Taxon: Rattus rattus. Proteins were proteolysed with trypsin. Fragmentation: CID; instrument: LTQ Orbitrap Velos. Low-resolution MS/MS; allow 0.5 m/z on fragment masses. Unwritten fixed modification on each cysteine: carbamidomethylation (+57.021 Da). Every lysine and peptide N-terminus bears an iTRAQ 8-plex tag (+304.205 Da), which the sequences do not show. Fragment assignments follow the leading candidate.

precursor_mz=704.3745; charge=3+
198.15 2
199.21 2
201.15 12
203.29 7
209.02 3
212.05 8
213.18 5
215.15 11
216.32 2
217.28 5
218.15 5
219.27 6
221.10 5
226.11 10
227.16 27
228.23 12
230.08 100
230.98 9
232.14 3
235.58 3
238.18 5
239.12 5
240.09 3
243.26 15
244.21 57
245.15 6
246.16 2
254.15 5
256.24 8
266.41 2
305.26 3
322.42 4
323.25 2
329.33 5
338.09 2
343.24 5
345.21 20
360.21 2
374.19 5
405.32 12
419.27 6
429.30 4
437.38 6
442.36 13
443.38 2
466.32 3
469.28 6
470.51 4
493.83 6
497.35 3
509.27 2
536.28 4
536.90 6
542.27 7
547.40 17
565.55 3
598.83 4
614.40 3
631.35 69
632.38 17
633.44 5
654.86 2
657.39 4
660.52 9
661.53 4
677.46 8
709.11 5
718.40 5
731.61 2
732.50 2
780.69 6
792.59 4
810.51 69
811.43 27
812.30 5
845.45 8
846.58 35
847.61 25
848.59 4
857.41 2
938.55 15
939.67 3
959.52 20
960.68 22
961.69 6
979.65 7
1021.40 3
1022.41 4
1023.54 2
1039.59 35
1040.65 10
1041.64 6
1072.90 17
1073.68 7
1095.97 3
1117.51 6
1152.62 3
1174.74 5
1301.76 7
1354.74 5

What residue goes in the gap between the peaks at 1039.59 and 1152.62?
The residue matching the gap of 113.03 is leucine or isoleucine (L/I), residue mass 113.08.

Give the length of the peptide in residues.
It contains 15 residues.

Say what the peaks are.
322.42: y2; 469.28: y3; 810.51: y6; 938.55: y7; 1039.59: y8; 1152.62: y9; 547.40: b2; 660.52: b3; 731.61: b4; 846.58: b5; 1072.90: b7; 536.90: b7++; 709.11: b10++; 305.26: y2-NH3; 677.46: y5-H2O; 661.53: b3 13C; 811.43: y6 13C; 939.67: y7 13C; 1040.65: y8 13C

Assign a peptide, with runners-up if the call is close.
LELADLLTQDPEM[Oxidation]FR
Match confidence: almost certain, 99%

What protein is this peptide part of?
Ubiquitin/ISG15-conjugating enzyme E2 L6 (Ube2l6, Q4V8J2, Rattus norvegicus), residues 123 to 137.

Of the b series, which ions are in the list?
b2, b3, b4, b5, b7 and b10.